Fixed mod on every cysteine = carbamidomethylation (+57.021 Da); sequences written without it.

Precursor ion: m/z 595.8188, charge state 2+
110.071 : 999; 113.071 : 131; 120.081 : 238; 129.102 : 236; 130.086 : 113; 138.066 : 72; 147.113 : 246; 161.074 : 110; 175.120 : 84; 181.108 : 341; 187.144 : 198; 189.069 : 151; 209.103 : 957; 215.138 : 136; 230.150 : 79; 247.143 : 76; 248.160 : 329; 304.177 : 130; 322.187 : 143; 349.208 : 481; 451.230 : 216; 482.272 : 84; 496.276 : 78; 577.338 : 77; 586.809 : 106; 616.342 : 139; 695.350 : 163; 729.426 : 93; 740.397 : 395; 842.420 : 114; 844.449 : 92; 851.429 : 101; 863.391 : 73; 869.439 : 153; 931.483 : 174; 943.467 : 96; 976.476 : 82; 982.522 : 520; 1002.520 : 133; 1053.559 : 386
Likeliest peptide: HAIEPFFTTK (good, 90%)
PTMs: none | Formula: C57H83N13O15 | Calculated monoisotopic mass: 1189.6132 Da | Cleavages seen: 8 of 9 | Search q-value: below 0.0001 | Measured neutral mass: 1189.623 Da | Order not shown by the fragments: P5-F6
Assignments:
110.071 : 999 [imm(H)]; 113.071 : 131 [unknown]; 120.081 : 238 [imm(F)]; 129.102 : 236 [y1-H2O]; 130.086 : 113 [y1-NH3]; 138.066 : 72 [unknown]; 147.113 : 246 [y1]; 161.074 : 110 [unknown]; 175.120 : 84 [unknown]; 181.108 : 341 [a2]; 187.144 : 198 [unknown]; 189.069 : 151 [unknown]; 209.103 : 957 [b2]; 215.138 : 136 [unknown]; 230.150 : 79 [y2-H2O]; 247.143 : 76 [unknown]; 248.160 : 329 [y2]; 304.177 : 130 [b3-H2O]; 322.187 : 143 [b3]; 349.208 : 481 [y3]; 451.230 : 216 [b4]; 482.272 : 84 [unknown]; 496.276 : 78 [y4]; 577.338 : 77 [unknown]; 586.809 : 106 [prec-H2O^2+]; 616.342 : 139 [unknown]; 695.350 : 163 [b6]; 729.426 : 93 [unknown]; 740.397 : 395 [y6]; 842.420 : 114 [b7]; 844.449 : 92 [unknown]; 851.429 : 101 [y7-H2O]; 863.391 : 73 [unknown]; 869.439 : 153 [y7]; 931.483 : 174 [unknown]; 943.467 : 96 [b8]; 976.476 : 82 [unknown]; 982.522 : 520 [y8]; 1002.520 : 133 [unknown]; 1053.559 : 386 [y9]

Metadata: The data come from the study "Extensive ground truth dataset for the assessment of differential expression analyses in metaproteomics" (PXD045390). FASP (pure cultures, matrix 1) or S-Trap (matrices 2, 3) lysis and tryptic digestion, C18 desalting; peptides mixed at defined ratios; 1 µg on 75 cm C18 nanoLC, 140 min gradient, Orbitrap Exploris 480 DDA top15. Cleaved with trypsin. Instrument used: Orbitrap Exploris 480. Fragmentation used: HCD.